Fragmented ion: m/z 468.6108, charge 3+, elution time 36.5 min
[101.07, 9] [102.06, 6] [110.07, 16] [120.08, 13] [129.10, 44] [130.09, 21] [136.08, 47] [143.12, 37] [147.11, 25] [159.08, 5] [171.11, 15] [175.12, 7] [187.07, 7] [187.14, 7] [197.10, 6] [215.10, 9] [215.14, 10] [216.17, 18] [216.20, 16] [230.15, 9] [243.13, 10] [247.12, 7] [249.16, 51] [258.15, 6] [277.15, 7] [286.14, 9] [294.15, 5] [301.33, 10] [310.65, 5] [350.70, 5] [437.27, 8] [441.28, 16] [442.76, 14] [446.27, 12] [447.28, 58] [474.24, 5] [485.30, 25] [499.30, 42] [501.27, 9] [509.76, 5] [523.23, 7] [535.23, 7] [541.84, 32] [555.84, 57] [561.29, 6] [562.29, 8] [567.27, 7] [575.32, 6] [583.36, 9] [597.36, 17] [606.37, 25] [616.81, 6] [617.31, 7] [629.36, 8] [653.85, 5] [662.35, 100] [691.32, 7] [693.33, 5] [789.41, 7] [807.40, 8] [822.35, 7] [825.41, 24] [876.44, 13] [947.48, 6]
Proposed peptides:
1. GRVSGSRLAILM(+15.99)K, probability 90%
Molecular formula: C59H110N20O17S | Monoisotopic mass: 1402.8079 Da | Precursor error: +1.9 ppm | Intensity explained: 29% | Bonds covered: 5 of 12 | Source protein: Glycerol-3-phosphate dehydrogenase, mitochondrial (Gpd2, Q64521) | Species: Mus musculus
Annotated peaks:
y1-H2O: 129.10
y1-NH3: 130.09
y1: 147.11
b2-NH3: 197.10
y2-CH4SO: 230.15
y2: 294.15
b7²⁺: 350.70
b9²⁺: 442.76
precursor-CH4SO³⁺: 447.28
b10²⁺: 499.30
b11²⁺: 555.84
b12²⁺: 629.36

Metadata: Species: Mus musculus. Proteins were cut into peptides with trypsin. The instrument in this experiment was Q Exactive HF; ions were fragmented by HCD.